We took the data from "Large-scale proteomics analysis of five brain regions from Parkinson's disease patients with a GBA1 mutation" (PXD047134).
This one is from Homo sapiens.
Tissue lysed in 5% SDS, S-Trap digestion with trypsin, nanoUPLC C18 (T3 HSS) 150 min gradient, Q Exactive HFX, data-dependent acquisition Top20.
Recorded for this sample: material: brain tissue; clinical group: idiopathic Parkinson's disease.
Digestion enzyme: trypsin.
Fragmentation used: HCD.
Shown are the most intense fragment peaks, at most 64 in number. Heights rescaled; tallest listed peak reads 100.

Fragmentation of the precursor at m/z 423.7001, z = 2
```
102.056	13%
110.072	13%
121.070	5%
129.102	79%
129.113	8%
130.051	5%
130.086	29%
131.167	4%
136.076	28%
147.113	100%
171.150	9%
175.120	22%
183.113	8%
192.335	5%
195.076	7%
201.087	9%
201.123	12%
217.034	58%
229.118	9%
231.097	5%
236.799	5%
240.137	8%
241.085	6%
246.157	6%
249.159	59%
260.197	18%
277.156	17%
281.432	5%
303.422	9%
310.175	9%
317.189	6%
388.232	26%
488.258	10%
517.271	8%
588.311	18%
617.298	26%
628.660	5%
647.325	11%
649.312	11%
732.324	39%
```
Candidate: EEAEAAAR
Reliability: very high, 99%
Molecular formula: C33H55N11O15
Calculated mass: 845.3879 Da
Mass error: -2.7 ppm
Explained intensity: 15%
Bond coverage: 5 of 7
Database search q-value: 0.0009
Neutral mass: 845.386 Da
Peak assignments:
102.056 a1
129.113 R immonium
175.120 y1
231.097 a2
241.085 b2-H2O
246.157 y2
388.232 y4
517.271 y5
588.311 y6